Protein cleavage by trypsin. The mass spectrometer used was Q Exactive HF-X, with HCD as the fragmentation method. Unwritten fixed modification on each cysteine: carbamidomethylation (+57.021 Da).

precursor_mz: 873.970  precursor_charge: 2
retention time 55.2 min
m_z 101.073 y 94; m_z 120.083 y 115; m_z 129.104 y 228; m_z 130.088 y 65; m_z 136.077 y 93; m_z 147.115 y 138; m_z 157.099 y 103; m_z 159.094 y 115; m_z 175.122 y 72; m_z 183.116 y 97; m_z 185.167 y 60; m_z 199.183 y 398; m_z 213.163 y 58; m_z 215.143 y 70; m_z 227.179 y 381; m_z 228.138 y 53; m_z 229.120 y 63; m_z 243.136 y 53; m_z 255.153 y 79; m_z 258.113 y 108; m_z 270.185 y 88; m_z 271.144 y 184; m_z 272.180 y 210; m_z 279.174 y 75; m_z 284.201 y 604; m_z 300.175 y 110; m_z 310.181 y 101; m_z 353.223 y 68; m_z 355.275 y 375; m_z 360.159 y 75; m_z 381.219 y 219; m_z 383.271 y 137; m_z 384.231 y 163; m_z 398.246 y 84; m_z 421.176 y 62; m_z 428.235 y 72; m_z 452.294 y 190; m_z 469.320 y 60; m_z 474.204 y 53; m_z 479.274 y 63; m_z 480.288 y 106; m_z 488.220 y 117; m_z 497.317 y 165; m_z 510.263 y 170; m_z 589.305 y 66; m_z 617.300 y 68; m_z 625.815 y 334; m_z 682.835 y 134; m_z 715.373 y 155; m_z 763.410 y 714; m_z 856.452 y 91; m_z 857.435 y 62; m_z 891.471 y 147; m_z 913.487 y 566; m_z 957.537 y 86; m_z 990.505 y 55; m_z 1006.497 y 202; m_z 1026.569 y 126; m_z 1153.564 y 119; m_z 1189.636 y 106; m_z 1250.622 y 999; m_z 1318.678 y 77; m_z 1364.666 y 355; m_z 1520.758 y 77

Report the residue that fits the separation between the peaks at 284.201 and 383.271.
They sit 99.070 apart, and that matches valine (V) (residue mass 99.068).

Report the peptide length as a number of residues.
It contains 16 residues.

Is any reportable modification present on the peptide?
No, there is none to report.

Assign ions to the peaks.
- y1+ +K, 147.115
- y2+ +Y, 310.181
- y3+ +A, 381.219
- y4+ +E, 510.263
- y7+ +PGV, 763.410
- y8+ +Q, 891.471
- y9+ +D, 1006.497
- y10+ +F, 1153.564
- y11+ +P, 1250.622
- y11++, 625.815
- y12+ +N, 1364.666
- y12++, 682.835
- y14+ +GV, 1520.758
- b2+ +LL, 227.179
- b3+ +G, 284.201
- b4+ +V, 383.271
- b5+ +N, 497.317
- y1-H2O+, 129.104
- y1-NH3+, 130.088
- y11-NH3++, 617.300
- b5-NH3+, 480.288
- a2+, 199.183
- a4+, 355.275
- a5+, 469.320
- int GV, 157.099
- int VE, 229.120
- int LGV, 270.185
- int GVN, 271.144
- int PFD, 360.159
- int LGVN, 384.231
- int NPFD, 474.204
- int PFDQ, 488.220
- Imm-Q, 101.073
- Imm-F, 120.083
- Imm-Y, 136.077

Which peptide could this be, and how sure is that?
1. LLGVNPFDQPGVEAYK, probability 99%

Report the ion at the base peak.
The signal at m/z 1250.622 is annotated y11+: the last 11 residues (PFDQPGVEAYK), charge 1+.

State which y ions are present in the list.
y1, y2, y3, y4, y7, y8, y9, y10, y11, y12 and y14.

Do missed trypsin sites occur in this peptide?
Zero.

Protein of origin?
Glucose-6-phosphate isomerase (pgi, A0A1D2LA04, Brochothrix thermosphacta), residues 410 to 425.